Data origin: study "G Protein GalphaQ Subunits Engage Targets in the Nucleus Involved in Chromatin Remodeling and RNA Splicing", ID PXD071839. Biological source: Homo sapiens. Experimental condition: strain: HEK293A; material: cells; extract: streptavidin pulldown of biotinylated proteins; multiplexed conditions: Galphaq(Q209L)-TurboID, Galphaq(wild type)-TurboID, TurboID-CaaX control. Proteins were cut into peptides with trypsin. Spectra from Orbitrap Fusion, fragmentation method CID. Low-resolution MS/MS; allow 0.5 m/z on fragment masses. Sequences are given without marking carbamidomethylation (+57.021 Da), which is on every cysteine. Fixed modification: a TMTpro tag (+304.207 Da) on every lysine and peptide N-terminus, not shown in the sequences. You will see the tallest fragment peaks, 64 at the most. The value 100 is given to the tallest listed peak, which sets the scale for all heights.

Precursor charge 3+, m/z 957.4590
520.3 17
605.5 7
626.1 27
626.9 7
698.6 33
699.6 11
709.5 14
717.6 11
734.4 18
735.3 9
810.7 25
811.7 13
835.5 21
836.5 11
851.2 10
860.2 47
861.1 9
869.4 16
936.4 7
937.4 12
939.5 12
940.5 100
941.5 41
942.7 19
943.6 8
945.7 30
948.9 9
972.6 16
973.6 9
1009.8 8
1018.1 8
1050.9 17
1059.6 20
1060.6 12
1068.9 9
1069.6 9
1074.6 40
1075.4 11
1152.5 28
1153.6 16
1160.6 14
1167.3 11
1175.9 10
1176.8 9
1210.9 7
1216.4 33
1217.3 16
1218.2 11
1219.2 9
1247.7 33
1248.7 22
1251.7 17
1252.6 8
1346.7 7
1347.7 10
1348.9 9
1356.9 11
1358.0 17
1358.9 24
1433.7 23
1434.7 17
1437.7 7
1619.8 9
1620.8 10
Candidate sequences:
1. MSGECAPN(+0.98)VSVSVSTSHTTISGGGSR (prob. 0.95)
Elemental formula: C109[13C]7H193N33[15N]2O45S2 | Protein match: Keratin, type II cytoskeletal 1 (KRT1, P04264) | Stretches of unproven order: M1-E4, P7-N8, S10-V11, T19-I20, S21-R26
Assigned peaks:
520.3 17 y6
605.5 7 ?
626.1 27 ?
626.9 7 ?
698.6 33 ?
699.6 11 ?
709.5 14 b4
717.6 11 y15^2
734.4 18 y8
735.3 9 y8+i
810.7 25 y17^2
811.7 13 ?
835.5 21 y9
836.5 11 y9+i
851.2 10 ?
860.2 47 y18^2
861.1 9 ?
869.4 16 b5
936.4 7 ?
937.4 12 ?
939.5 12 ?
940.5 100 b6
941.5 41 b6+i
942.7 19 ?
943.6 8 ?
945.7 30 ?
948.9 9 ?
972.6 16 y10
973.6 9 y10+i
1009.8 8 b17-H2O^2
1018.1 8 ?
1050.9 17 ?
1059.6 20 y11
1060.6 12 y11+i
1068.9 9 ?
1069.6 9 ?
1074.6 40 ?
1075.4 11 ?
1152.5 28 b8
1153.6 16 b8+i
1160.6 14 y12
1167.3 11 b20-H2O^2
1175.9 10 ?
1176.8 9 ?
1210.9 7 ?
1216.4 33 ?
1217.3 16 ?
1218.2 11 ?
1219.2 9 ?
1247.7 33 y13
1248.7 22 y13+i
1251.7 17 b9
1252.6 8 b9+i
1346.7 7 y14
1347.7 10 ?
1348.9 9 ?
1356.9 11 ?
1358.0 17 ?
1358.9 24 ?
1433.7 23 y15
1434.7 17 y15+i
1437.7 7 b11
1619.8 9 y17
1620.8 10 y17+i